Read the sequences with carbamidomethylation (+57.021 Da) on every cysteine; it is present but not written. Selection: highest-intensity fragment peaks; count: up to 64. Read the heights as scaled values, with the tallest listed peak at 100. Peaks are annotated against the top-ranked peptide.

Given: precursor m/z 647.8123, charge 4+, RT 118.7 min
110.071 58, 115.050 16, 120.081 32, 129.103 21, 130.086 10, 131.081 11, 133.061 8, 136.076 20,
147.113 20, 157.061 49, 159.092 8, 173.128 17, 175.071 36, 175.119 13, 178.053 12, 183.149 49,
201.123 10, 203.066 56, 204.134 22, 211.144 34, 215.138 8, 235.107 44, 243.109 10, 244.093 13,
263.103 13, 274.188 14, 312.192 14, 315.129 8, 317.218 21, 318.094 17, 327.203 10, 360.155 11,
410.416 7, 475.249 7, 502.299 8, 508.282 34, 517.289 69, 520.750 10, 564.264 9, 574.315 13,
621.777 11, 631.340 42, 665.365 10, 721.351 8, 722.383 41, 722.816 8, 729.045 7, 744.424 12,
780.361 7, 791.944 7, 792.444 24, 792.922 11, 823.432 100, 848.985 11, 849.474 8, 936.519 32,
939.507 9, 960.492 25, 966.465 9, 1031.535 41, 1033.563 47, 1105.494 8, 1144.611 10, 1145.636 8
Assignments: y1 147.11, y2 204.13, y3 317.22, y6 574.32, y7 631.34, y8 744.42, y12 1144.61, b2 203.07, b3 318.09, b13^2 722.82, y1-H2O 129.10, y1-NH3 130.09, a2 175.07, GGAE internal 315.13, H immonium 110.07, F immonium 120.08, Y immonium 136.08
Ranking:
* SDDSPLSHSYAFHVATEIGGAELGK (90%)
Monoisotopic mass: 2587.2191 Da | Precursor error: +0.4 ppm | Matched intensity: 30% | Cleavages seen: 9 of 24 | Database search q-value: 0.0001 | Source protein: Dolichyl-diphosphooligosaccharide--protein glycosyltransferase subunit 2 (DPMN_069810, A0A9D3YZQ2) | Position in protein: 152-176 | Measured neutral mass: 2587.220 Da
Probable second peptide in the scan: DFPLTGYVEVR (2+, m/z 648.33): y1 175.12, b2 263.10, y2 274.19, b3 360.16, y4 502.30, y5 665.37, y6 722.38, y7 823.43, y8 936.52, y9 1033.56

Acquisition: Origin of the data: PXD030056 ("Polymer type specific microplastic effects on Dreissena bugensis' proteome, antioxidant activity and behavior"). Sample organism: Dreissena rostriformis bugensis. Sample conditions: material: digestive gland. Proteins were subjected to digestion with trypsin. Instrument = Q Exactive HF-X.